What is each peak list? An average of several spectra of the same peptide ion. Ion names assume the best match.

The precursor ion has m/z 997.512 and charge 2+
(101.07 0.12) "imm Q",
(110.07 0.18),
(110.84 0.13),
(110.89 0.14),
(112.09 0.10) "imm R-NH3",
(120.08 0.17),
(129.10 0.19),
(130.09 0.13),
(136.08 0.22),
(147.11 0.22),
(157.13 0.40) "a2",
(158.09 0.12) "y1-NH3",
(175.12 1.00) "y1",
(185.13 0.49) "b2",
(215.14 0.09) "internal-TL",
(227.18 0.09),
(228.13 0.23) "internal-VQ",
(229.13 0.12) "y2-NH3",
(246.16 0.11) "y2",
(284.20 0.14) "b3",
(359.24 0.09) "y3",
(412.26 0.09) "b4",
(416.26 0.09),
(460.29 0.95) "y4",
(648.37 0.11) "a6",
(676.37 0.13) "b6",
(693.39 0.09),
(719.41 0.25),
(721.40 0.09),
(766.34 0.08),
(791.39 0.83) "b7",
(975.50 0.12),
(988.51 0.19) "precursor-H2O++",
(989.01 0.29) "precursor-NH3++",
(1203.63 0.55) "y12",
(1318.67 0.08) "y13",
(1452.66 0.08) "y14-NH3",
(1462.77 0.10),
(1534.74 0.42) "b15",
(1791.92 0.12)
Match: AIVQLEDGVQISSGDTLAR, carrying a sodium ion in place of a proton (+21.982 Da) at an undetermined site, confident, 99%
Protein's organism: Escherichia coli

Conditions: Taxonomy: Escherichia coli. Fragmentation method: HCD.